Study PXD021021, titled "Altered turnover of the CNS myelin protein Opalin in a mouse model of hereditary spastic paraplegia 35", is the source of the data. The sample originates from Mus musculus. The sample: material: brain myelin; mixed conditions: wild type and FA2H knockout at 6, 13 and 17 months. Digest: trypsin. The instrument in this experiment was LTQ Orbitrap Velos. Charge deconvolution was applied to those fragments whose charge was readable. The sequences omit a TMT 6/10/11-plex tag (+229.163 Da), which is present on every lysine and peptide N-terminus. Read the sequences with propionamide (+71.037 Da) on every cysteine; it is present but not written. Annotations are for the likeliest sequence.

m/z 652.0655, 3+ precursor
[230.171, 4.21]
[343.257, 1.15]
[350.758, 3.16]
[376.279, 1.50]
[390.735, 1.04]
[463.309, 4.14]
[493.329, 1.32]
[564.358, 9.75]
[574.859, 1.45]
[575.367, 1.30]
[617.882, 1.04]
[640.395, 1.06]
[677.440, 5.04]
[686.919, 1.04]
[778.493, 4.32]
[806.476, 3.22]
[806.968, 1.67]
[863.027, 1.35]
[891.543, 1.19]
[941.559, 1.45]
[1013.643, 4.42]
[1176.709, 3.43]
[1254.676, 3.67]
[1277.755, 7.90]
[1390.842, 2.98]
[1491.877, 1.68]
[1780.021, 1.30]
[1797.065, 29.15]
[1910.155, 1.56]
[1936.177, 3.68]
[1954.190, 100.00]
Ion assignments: {"376.279": "y1+", "463.309": "y2+", "564.358": "y3+", "677.440": "y4+", "778.493": "y5+", "941.559": "y6+", "1254.676": "y9+", "806.476": "y10++", "343.257": "b1+", "350.758": "b2++", "1013.643": "b5+", "1176.709": "b6+", "1277.755": "b7+", "1390.842": "b8+", "1491.877": "b9+", "686.919": "b8-H2O++", "1954.190": "precursor+", "230.171": "cleaved tag"}
Best candidate: IKPSEYTLTSK - almost certain
Formula: C81[13C]12H155N16[15N]3O25 | Monoisotopic mass: 1953.1755 Da | Share of listed intensity explained: 78% | Bond coverage: 8 of 10 | From protein: Choline transporter-like protein 1 (Slc44a1, Q6X893) | Location: 143-153 | Protein's organism: Mus musculus